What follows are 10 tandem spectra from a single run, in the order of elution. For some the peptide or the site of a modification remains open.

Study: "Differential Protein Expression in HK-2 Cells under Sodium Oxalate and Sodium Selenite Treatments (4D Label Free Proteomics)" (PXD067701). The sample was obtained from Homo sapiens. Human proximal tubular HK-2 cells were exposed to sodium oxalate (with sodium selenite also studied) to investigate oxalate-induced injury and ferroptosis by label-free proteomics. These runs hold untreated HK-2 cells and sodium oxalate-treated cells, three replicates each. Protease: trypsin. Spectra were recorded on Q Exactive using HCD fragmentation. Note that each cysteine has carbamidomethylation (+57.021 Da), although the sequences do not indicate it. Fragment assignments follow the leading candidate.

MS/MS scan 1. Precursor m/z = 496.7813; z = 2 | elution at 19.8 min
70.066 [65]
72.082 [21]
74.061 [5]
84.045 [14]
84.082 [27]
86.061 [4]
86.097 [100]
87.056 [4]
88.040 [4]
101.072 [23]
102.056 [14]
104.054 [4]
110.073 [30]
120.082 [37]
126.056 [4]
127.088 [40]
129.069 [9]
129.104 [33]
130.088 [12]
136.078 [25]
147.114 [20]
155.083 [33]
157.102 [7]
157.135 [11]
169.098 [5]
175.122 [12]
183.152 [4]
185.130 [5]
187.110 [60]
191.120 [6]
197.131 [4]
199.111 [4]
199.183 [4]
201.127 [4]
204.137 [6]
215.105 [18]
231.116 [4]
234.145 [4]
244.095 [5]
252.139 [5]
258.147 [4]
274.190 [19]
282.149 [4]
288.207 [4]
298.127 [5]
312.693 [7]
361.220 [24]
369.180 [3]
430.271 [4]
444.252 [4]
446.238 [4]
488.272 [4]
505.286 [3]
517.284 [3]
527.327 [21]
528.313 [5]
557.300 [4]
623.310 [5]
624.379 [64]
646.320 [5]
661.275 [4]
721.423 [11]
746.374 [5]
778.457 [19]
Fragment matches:
147.114,y1
234.145,y2
430.271,y4
527.327,y5
624.379,y6
312.693,y6++
721.423,y7
361.220,y7++
778.457,y8
215.105,b2
369.180,b4
129.104,y1-H2O
130.088,y1-NH3
88.040,a1
187.110,a2
488.272,precursor-NH3++
252.139,int. GPP
70.066,imm. P
72.082,imm. V
84.082,imm. K-NH3
Sequence: DVGPPPPVSK (very strong, 99%)
Mods: none | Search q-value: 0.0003 | Organism: Homo sapiens | Residues whose order the peaks leave open: D1-V2, P7-V8

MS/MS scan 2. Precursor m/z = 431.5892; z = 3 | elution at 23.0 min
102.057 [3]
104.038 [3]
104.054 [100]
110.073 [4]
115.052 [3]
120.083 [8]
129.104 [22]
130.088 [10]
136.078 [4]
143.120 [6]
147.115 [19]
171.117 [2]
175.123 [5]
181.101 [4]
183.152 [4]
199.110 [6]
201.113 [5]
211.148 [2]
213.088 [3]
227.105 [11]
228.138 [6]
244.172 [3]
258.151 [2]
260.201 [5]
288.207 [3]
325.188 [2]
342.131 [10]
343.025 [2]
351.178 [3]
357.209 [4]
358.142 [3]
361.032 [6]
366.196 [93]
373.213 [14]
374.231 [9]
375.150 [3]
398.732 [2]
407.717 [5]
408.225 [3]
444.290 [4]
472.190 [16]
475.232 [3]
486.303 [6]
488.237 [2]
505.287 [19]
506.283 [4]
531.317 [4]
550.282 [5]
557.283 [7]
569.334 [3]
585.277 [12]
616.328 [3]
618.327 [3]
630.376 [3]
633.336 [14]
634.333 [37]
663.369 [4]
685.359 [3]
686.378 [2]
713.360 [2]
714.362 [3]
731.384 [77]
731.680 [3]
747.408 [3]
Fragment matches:
147.115,y1
260.201,y2
444.290,y4
531.317,y5
630.376,y6
351.178,b3
550.282,b6
663.369,b7
129.104,y1-H2O
130.088,y1-NH3
373.213,b8-NH3++
110.073,imm. H
Sequence: NHVAAGLVSPSLK (moderate, 65%); else something else (very weak, 35%)

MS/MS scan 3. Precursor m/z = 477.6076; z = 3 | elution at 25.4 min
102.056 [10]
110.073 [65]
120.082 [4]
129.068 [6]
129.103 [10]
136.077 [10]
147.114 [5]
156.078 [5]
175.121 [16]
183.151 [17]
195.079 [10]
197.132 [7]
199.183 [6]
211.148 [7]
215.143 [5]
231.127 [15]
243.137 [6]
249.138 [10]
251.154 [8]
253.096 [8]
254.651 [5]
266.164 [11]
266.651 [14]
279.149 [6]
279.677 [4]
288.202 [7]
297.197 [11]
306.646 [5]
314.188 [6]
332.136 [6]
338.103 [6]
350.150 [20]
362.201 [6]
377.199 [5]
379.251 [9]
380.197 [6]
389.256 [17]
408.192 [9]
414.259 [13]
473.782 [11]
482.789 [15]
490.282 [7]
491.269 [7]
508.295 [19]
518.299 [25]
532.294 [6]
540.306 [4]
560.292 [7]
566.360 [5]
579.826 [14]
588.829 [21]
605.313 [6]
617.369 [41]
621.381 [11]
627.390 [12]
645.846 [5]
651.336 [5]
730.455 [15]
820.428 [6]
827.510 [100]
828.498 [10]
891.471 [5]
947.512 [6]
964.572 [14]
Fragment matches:
147.114,y1
266.164,b2
379.251,b3
508.295,b4
254.651,b4++
621.381,b5
129.103,y1-H2O
249.138,b2-NH3
490.282,b4-H2O
491.269,b4-NH3
380.197,int. HLE
102.056,imm. E
110.073,imm. H
136.077,imm. Y
Sequence: KHLELYDRDLK selected as M+1 (moderate, 70%); else something else (very weak, 30%)

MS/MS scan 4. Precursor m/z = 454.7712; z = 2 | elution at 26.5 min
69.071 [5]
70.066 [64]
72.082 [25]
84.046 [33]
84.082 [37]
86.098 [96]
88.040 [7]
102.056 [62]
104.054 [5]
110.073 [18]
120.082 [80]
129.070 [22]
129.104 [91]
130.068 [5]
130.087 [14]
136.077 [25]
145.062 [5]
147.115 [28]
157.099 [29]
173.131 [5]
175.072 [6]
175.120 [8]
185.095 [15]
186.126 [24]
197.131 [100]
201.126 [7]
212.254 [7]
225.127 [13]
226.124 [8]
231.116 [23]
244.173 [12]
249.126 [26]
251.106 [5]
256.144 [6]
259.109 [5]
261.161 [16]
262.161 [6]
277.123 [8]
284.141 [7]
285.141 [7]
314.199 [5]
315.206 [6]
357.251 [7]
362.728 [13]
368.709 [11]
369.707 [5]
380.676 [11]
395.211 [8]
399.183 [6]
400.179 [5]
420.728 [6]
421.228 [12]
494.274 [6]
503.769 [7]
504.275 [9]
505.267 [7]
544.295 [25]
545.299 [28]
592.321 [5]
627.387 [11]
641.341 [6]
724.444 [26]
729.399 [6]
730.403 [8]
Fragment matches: no assignments
Sequence: no confident match

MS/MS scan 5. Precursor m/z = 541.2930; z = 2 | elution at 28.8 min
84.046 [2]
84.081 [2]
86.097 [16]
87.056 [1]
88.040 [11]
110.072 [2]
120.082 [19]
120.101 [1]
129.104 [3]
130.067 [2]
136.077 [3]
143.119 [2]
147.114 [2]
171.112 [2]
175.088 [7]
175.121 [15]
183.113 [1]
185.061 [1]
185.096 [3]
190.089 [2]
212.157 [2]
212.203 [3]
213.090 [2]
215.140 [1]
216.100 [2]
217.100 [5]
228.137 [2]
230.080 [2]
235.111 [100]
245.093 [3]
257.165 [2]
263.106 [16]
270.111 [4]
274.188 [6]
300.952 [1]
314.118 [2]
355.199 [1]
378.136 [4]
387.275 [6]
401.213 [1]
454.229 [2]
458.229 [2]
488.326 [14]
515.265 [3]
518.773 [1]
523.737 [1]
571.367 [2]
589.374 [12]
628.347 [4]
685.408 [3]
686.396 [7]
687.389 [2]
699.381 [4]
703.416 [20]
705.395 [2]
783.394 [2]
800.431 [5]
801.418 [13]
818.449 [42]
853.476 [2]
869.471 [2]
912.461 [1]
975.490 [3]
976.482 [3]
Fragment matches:
175.121,y1
458.229,y4
515.265,y5
628.347,y6
699.381,y7
869.471,y9
213.090,b2
270.111,b3
454.229,b5
88.040,a1
185.096,a2
84.046,imm. E-H2O
86.097,imm. L/I
Sequence: DPGLALGPGER (moderate, 65%); else something else (very weak, 35%)

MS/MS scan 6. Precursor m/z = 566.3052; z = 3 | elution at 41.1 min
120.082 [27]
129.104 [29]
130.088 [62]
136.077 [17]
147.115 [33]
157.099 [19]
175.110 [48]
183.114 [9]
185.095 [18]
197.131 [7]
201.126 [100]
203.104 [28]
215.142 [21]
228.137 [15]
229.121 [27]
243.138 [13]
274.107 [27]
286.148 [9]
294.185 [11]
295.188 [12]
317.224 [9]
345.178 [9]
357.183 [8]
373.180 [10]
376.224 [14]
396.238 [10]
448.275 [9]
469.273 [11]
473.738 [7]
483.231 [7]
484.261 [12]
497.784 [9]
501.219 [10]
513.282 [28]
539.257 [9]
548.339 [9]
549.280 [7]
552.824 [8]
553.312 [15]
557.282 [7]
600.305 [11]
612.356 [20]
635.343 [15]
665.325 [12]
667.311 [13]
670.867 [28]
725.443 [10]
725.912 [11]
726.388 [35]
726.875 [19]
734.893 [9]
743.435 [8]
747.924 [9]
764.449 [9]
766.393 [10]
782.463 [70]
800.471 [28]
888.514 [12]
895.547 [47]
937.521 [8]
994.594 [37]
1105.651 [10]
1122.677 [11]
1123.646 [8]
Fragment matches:
147.115,y1
317.224,y3
743.435,y8
800.471,y9
937.521,y10
469.273,y10++
497.784,y11++
635.343,y13++
670.867,y14++
734.893,y15++
229.121,b2
357.183,b3
129.104,y1-H2O
130.088,y1-NH3
726.388,y15-NH3++
557.282,b5-H2O
201.126,a2
120.082,imm. F
Sequence: DLQAFQGHGAGNLAGLK (very strong, 99%)
Mods: none | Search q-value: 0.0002 | Organism: Homo sapiens | Residues whose order the peaks leave open: D1-L2, F5-Q6, A10-A14, G15-L16

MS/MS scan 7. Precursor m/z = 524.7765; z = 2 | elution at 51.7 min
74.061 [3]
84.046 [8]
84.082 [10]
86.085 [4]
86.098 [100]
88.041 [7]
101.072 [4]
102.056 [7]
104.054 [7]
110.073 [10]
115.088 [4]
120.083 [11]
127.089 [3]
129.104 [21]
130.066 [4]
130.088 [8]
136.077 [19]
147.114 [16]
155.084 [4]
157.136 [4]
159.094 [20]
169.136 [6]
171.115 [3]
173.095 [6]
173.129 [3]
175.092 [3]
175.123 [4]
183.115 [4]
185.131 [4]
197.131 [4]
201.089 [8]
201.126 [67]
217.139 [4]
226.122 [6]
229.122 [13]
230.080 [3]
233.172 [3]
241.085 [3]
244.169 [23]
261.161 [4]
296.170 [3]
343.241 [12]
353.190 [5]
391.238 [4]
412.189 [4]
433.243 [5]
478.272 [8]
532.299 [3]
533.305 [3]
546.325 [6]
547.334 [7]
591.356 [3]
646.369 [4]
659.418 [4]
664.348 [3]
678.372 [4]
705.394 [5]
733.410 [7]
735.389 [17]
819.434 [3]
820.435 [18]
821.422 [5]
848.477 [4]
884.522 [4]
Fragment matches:
147.114,y1
244.169,y2
391.238,y3
478.272,y4
591.356,y5
705.394,y6
820.435,y7
229.122,b2
129.104,y1-H2O
130.088,y1-NH3
88.041,a1
201.126,a2
230.080,int. DN
84.082,imm. K-NH3
86.098,imm. L/I
120.083,imm. F
Sequence: DLDNISFPK (very strong, 99%)
Mods: none | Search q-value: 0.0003 | Organism: Homo sapiens | Residues whose order the peaks leave open: D1-L2

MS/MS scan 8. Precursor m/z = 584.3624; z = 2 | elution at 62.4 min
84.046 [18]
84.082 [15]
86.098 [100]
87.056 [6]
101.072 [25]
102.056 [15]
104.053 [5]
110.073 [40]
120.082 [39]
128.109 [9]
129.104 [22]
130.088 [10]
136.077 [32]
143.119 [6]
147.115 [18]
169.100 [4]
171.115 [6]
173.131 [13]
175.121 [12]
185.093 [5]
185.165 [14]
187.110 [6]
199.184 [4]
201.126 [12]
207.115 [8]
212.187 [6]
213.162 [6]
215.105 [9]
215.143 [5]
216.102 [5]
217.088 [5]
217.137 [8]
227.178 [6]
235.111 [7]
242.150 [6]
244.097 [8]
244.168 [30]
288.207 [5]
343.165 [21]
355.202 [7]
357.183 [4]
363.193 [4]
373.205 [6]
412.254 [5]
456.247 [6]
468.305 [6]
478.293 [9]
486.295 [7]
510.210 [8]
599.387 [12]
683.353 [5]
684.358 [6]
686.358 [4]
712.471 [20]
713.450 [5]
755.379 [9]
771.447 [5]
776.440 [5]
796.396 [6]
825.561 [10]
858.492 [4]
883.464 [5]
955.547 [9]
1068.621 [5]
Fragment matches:
147.115,y1
599.387,y5
712.471,y6
825.561,y7
343.165,b4
456.247,b5
130.088,y1-NH3
129.104,a2
84.046,imm. E-H2O
84.082,imm. K-NH3
86.098,imm. L/I
102.056,imm. E
Sequence: GVEGLIEPLLK (moderate, 65%); else something else (very weak, 35%)

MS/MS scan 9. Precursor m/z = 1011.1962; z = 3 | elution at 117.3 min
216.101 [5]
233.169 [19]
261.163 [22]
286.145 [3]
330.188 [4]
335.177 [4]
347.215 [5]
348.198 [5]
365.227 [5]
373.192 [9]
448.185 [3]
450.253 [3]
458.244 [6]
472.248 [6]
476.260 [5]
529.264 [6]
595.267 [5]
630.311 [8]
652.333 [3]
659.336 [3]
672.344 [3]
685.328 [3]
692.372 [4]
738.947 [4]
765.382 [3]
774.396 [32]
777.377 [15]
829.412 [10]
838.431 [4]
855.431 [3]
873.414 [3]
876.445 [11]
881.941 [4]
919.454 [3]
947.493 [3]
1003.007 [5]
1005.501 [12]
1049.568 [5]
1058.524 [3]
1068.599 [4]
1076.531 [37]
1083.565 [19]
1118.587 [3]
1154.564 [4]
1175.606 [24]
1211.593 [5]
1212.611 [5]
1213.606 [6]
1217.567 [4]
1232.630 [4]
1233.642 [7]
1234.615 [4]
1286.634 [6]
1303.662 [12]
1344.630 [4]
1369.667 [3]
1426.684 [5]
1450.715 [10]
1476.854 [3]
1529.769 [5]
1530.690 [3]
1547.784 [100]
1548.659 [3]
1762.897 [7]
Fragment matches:
450.253,y4
692.372,y6
1118.587,y10
1232.630,y11
1049.568,b9
1212.611,b10
286.145,b5-H2O++
1213.606,b10 isotope
1233.642,y11 isotope
Sequence: KYPEAVYVVYTGDVN(deam)VNGQQILEGAFR selected as M+1 (weak, 40%); else KYPEAVYVVYTGDVNVN(deam)GQQILEGAFR selected as M+1 (very weak, 5%); else something else (weak, 55%)

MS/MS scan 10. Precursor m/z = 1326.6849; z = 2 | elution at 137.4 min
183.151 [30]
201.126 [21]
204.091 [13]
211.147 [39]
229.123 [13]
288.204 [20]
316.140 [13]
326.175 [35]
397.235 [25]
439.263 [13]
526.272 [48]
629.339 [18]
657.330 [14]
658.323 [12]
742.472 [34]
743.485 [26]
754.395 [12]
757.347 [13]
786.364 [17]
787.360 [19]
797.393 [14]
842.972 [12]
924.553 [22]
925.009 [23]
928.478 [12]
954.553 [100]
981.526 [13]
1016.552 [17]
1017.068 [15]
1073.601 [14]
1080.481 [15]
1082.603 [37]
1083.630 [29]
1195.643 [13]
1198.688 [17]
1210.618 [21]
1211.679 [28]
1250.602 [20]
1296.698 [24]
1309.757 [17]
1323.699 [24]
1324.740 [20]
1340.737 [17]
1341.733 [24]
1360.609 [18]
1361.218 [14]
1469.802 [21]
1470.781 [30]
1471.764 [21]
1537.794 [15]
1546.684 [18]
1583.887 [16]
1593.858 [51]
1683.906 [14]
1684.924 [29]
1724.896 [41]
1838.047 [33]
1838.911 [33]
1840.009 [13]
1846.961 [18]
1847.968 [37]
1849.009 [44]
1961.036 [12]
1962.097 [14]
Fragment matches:
1210.618,y11
1323.699,y12
1724.896,y16
928.478,b9
Sequence: SPETVDSVIMGNVLQSSSDAIYLAR (very weak, 30%); else PIKGAAGRPLELSDFRMEESFSSK (very weak, 10%); else something else (weak, 60%)
Different peptides fit this precursor.